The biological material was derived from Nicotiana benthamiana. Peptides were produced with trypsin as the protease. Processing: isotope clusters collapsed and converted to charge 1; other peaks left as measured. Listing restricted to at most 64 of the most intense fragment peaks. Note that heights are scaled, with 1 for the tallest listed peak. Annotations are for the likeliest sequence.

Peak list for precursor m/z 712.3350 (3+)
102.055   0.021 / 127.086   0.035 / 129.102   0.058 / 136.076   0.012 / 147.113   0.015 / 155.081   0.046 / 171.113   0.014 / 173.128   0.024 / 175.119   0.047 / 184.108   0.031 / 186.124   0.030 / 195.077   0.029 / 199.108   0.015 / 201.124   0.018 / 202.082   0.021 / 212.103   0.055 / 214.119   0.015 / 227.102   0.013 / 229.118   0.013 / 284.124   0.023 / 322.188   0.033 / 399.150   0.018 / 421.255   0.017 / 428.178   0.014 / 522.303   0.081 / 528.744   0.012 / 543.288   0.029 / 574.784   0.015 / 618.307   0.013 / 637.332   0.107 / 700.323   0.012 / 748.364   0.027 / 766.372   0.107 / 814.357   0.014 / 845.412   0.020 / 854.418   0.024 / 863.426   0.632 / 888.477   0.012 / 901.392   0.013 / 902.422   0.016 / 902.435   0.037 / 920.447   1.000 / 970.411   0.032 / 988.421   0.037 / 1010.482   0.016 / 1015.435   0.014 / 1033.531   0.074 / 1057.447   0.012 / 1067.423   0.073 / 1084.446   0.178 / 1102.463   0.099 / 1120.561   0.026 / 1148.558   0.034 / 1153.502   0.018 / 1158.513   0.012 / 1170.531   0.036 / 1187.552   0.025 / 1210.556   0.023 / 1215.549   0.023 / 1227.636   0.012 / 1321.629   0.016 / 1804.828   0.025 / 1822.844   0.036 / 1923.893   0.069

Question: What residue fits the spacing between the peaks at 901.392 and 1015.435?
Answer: They sit 114.043 apart, and that matches asparagine (N) (residue mass 114.043).

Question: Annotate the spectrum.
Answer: 102.055 (imm. E); 127.086 (int. GP-CO); 155.081 (int. GP); 171.113 (int. IG); 173.128 (int. SI-CO); 175.119 (y1); 184.108 (a2); 195.077 (b2-NH3); 199.108 (int. PT); 201.124 (int. SI); 202.082 (int. SN); 212.103 (b2); 227.102 (int. PE); 284.124 (int. GPE); 322.188 (y2); 399.150 (int. GPED); 421.255 (y3); 428.178 (b4); 522.303 (y4); 637.332 (y5); 748.364 (y6-H2O); 766.372 (y6); 814.357 (b7); 845.412 (y7-H2O); 854.418 (y15++); 863.426 (y7); 901.392 (b8); 902.435 (y8-H2O); 920.447 (y8); 1015.435 (b9); 1033.531 (y9); 1084.446 (b10-H2O); 1102.463 (b10); 1120.561 (y10); 1187.552 (a11); 1215.549 (b11); 1321.629 (y12); 1804.828 (y16-H2O); 1822.844 (y16); 1923.893 (y17)

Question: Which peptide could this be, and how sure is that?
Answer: NPTDEKESNSIGPEDTVFR (confidence 99%)

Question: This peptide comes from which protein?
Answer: KH domain-containing protein At4g18375 (LOC104213134, A0A1U7VG98, Nicotiana sylvestris), residues 28 to 46 (other genes whose proteins hold it: 1).